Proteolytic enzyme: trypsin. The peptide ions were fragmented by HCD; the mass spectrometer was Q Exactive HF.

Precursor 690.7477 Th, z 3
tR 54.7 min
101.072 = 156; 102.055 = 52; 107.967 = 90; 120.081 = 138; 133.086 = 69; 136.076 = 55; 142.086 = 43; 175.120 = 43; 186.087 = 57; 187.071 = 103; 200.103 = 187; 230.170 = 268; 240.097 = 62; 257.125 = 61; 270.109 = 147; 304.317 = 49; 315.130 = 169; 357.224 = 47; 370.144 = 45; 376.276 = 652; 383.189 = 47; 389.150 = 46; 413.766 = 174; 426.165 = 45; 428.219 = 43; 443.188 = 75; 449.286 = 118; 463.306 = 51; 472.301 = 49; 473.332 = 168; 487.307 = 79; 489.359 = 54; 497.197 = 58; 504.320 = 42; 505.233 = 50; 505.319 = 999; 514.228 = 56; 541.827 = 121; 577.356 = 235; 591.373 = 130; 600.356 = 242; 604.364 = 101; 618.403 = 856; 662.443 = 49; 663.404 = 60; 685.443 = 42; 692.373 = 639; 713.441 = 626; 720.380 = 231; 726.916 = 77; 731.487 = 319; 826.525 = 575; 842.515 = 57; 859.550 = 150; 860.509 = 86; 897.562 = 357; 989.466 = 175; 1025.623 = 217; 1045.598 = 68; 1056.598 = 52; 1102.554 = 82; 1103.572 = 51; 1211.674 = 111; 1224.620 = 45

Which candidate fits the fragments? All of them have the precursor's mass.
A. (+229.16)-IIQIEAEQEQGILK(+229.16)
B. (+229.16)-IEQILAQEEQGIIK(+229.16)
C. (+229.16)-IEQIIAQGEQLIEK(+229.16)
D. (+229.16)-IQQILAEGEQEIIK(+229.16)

C = (+229.16)-IEQIIAQGEQLIEK(+229.16). A count of matched b and y ions gives 4 for A, 9 for B, 12 for C and 7 for D.

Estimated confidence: secure, 99%
Marked peaks: 505.319 (y2) | 618.403 (y3) | 376.276 (y1) | 713.441 (b4) | 826.525 (b5) | 897.562 (b6) | 731.487 (y4) | 230.170 (tag ion) | 600.356 (b3) | 1025.623 (b7) | 200.103 (int AQ) | 315.130 (int QGE) | 101.072 (immonium Q) | 859.550 (y5) | 1211.674 (b9) | 187.071 (int GE) | 487.307 (y2-H2O) | 443.188 (int QGEQ) | 257.125 (int AQG) | 842.515 (y5-NH3) | 186.087 (int QG) | 102.055 (immonium E) | 472.301 (b2) | 685.443 (a4)